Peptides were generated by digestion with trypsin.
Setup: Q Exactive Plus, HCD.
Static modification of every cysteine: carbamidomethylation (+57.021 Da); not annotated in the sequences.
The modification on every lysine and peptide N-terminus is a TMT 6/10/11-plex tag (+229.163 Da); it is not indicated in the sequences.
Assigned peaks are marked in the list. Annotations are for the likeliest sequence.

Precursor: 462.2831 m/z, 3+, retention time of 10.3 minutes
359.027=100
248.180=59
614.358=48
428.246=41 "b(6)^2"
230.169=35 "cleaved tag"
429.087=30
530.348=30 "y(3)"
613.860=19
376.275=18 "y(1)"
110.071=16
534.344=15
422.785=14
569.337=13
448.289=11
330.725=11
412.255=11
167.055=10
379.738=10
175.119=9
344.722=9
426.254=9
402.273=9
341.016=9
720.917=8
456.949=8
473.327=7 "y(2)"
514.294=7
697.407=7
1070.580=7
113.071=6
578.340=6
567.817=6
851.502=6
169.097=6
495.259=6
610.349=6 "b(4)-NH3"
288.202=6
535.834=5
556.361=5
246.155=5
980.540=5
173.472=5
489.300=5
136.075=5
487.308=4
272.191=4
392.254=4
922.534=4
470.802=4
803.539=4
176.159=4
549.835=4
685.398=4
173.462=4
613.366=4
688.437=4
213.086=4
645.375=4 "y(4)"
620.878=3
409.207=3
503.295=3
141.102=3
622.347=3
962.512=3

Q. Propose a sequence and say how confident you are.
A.
  RPGSLN(+0.98)GPK (confidence 98%)

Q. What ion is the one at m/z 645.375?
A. m/z 645.375 is assigned as y(4), that is, the last 4 residues (NGPK), charge 1+.

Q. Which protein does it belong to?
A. Uncharacterized protein (CTHT_0033720, G0S5V1, Chaetomium thermophilum), residues 1223 to 1231.

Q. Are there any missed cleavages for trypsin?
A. No.